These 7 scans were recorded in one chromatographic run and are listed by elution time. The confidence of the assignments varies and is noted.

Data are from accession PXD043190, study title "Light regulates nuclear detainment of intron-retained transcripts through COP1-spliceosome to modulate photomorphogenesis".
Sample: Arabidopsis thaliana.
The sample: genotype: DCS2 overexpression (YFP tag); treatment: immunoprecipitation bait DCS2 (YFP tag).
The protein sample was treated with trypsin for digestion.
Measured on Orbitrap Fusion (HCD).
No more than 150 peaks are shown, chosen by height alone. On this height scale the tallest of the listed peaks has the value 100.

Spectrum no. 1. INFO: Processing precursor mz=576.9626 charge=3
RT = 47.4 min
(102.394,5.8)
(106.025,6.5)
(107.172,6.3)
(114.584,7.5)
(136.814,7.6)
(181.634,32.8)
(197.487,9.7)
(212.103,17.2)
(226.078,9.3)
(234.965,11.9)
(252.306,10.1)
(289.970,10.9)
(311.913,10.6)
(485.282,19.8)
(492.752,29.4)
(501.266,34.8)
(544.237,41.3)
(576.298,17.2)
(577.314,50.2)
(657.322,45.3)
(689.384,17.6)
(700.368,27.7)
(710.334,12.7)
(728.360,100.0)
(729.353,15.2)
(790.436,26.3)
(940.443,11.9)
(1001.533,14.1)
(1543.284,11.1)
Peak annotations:
- 689.38: y6
- 790.44: y7
- 1001.53: y9
- 501.27: y9++
- 544.24: b4
- 657.32: b5
- 728.36: b6
- 492.75: y9-NH3++
- 700.37: a6
- 212.10: int PN
Plausible peptides:
1) EREEIAPNTLENVSK 90%
Modified residues: none
Monoisotopic mass: 1727.8690 Da
Matched intensity: 57%
Bonds covered: 5 of 14

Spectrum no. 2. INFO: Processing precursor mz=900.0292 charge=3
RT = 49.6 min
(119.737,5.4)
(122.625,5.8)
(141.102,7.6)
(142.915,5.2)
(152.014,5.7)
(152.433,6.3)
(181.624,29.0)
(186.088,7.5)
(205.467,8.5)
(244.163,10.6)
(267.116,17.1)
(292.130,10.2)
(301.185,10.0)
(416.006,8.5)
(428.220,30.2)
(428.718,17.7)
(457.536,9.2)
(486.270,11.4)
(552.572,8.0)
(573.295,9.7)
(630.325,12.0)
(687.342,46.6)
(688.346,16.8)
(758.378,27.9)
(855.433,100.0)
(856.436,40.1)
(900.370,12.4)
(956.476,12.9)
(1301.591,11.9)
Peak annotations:
- 244.16: y2
- 301.19: y3
- 486.27: y6
- 573.30: y7
- 630.33: y8
- 687.34: y9
- 758.38: y10
- 855.43: y11
- 428.22: y11++
- 956.48: y12
- 267.12: a2
- 186.09: int QG
- 292.13: int YQ
- 428.72: y11++ M+1
- 688.35: y9 M+1
- 856.44: y11 M+1
Plausible peptides:
1) MYQGAGPDMGGAGGM[Oxidation]DDDTPAGGSGGAGPK 35%
2) MYQGAGPDM[Oxidation]GGAGGMDDDTPAGGSGGAGPK 30%
3) M[Oxidation]YQGAGPDMGGAGGMDDDTPAGGSGGAGPK 20%

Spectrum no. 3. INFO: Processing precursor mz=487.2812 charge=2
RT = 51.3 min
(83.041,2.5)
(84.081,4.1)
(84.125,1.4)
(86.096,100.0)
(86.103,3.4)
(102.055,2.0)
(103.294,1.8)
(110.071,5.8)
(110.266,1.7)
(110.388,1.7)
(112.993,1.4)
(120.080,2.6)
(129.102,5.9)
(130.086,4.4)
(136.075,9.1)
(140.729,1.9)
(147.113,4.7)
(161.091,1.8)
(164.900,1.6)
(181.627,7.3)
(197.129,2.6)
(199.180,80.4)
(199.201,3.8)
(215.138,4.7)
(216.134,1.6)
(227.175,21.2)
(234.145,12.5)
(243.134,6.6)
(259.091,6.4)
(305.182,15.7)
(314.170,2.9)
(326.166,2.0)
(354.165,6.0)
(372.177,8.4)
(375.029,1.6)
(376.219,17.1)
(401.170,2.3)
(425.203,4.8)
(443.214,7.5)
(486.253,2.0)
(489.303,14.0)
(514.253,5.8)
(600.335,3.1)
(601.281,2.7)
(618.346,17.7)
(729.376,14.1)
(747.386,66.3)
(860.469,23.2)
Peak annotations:
- 147.11: y1
- 234.15: y2
- 305.18: y3
- 376.22: y4
- 489.30: y5
- 618.35: y6
- 747.39: y7
- 860.47: y8
- 227.18: b2
- 129.10: y1-H2O
- 130.09: y1-NH3
- 216.13: y2-H2O
- 600.34: y6-H2O
- 729.38: y7-H2O
- 199.18: a2
- 215.14: int LE-CO
- 243.13: int LE
- 259.09: int EE
- 314.17: int ELA
- 354.17: int LEE-H2O
- 372.18: int LEE
- 443.21: int EELA
- 84.08: K-NH3 immonium
- 86.10: L/I immonium
- 102.06: E immonium
Plausible peptides:
1) LLEELAASK 99%
Modified residues: none
Monoisotopic mass: 972.5492 Da
Matched intensity: 86%
Bonds covered: 8 of 8

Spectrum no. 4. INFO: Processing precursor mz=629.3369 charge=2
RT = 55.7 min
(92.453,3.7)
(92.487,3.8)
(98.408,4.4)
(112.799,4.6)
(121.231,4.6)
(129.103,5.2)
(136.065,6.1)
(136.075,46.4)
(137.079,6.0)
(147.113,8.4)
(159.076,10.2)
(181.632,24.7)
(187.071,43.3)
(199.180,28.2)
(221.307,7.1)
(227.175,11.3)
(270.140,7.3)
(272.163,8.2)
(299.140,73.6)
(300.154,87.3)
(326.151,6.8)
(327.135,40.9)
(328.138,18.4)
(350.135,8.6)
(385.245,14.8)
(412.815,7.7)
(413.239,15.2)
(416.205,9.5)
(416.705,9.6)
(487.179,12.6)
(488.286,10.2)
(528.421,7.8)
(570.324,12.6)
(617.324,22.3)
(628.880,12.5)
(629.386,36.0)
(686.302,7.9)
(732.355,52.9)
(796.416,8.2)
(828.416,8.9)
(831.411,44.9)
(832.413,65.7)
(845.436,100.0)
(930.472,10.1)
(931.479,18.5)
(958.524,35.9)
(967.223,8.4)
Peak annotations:
- 147.11: y1
- 488.29: y4
- 617.32: y5
- 732.36: y6
- 845.44: y7
- 958.52: y8
- 187.07: b2
- 300.15: b3
- 413.24: b4
- 129.10: y1-H2O
- 828.42: y7-NH3
- 159.08: a2
- 272.16: a3
- 385.25: a4
- 199.18: int LI-CO
- 227.18: int LI
- 487.18: int DENQ
Plausible peptides:
1) GELIIDENQVK 99%
Modified residues: none
Monoisotopic mass: 1256.6612 Da
Matched intensity: 47%
Bonds covered: 7 of 10

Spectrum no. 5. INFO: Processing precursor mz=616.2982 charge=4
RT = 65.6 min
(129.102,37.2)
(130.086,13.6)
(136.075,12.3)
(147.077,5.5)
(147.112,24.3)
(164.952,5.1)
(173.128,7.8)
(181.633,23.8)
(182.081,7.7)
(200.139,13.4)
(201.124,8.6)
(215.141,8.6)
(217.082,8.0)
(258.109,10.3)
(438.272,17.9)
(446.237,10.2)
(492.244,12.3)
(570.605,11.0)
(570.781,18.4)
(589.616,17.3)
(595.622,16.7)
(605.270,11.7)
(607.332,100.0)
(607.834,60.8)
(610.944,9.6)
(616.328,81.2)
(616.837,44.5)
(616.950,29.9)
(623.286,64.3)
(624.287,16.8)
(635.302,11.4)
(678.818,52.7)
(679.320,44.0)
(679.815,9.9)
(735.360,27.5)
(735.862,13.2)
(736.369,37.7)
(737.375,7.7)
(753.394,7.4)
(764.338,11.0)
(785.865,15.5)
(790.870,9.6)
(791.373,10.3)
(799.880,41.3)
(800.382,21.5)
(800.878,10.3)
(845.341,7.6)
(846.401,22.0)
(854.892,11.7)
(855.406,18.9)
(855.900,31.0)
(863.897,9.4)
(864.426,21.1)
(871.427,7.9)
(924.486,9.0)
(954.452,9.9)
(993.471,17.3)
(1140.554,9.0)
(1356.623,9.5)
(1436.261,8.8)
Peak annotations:
- 147.11: y1
- 438.27: y3
- 924.49: y7
- 1140.55: y9
- 570.78: y9++
- 635.30: y10++
- 1356.62: y11
- 678.82: y11++
- 735.36: y12++
- 799.88: y13++
- 492.24: b4
- 623.29: b5
- 736.37: b6
- 864.43: b7
- 993.47: b8
- 129.10: y1-H2O
- 130.09: y1-NH3
- 790.87: y13-H2O++
- 791.37: y13-NH3++
- 605.27: b5-H2O
- 173.13: int IS-CO
- 201.12: int IS
- 217.08: int SE
- 258.11: int QE
- 136.08: Y immonium
- 624.29: b5 M+1
- 679.32: y11++ M+1
- 679.82: y11++ M+2
- 735.86: y12++ M+1
- 737.38: b6 M+1
- 800.38: y13++ M+1
- 800.88: y13++ M+2
Plausible peptides:
1) KTFDMIQEISESENKEDYKK 99%
Modified residues: none
Monoisotopic mass: 2461.1683 Da
Matched intensity: 51%
Bonds covered: 11 of 19

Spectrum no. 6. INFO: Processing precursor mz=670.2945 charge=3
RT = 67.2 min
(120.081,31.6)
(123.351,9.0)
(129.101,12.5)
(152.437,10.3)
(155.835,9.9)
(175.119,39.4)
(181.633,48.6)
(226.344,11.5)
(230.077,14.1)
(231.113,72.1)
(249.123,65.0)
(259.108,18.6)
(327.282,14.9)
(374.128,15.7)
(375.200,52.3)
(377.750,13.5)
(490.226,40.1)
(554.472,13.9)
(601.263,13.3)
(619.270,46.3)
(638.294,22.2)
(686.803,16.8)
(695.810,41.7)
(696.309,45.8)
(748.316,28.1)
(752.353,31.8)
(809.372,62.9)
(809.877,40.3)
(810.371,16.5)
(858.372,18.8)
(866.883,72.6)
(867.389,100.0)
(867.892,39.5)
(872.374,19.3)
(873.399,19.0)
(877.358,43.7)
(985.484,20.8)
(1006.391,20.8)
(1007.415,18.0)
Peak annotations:
- 175.12: y1
- 375.20: y3
- 490.23: y4
- 748.32: y6
- 877.36: y7
- 1006.39: y8
- 638.29: y10++
- 752.35: y12++
- 809.37: y13++
- 866.88: y14++
- 619.27: b5
- 695.81: b11++
- 858.37: y14-NH3++
- 259.11: b2-H2O
- 374.13: b3-H2O
- 601.26: b5-H2O
- 872.37: b7-H2O
- 985.48: b8-H2O
- 686.80: b11-H2O++
- 249.12: a2
- 230.08: int DN
- 120.08: F immonium
- 696.31: b11++ M+1
- 809.88: y13++ M+1
- 867.39: y14++ M+1
- 867.89: y14++ M+2
Plausible peptides:
1) EFDNLDRIEEEEDAER 99%
Modified residues: none
Monoisotopic mass: 2007.8658 Da
Matched intensity: 78%
Bonds covered: 12 of 15

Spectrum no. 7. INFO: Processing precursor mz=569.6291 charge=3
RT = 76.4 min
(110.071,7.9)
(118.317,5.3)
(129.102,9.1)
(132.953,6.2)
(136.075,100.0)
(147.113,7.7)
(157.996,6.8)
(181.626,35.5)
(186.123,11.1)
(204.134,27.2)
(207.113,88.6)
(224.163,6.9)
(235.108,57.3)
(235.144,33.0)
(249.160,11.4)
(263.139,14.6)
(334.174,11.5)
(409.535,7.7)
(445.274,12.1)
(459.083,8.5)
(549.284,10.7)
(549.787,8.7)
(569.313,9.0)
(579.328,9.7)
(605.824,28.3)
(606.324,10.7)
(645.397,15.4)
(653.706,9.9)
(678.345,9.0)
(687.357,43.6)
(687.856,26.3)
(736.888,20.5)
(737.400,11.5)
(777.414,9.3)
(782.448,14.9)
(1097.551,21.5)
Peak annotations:
- 147.11: y1
- 204.13: y2
- 445.27: y5
- 645.40: y7
- 782.45: y8
- 1097.55: y11
- 549.28: y11++
- 605.82: y12++
- 687.36: y13++
- 736.89: y14++
- 235.11: b2
- 334.17: b3
- 129.10: y1-H2O
- 186.12: y2-H2O
- 678.35: y13-H2O++
- 207.11: a2
- 235.14: int YV-CO
- 263.14: int YV
- 110.07: H immonium
- 136.08: Y immonium
- 549.79: y11++ M+1
- 606.32: y12++ M+1
- 687.86: y13++ M+1
Plausible peptides:
1) AYVYLDEAHSIGAIGK 99%
Modified residues: none
Monoisotopic mass: 1705.8675 Da
Matched intensity: 81%
Bonds covered: 9 of 15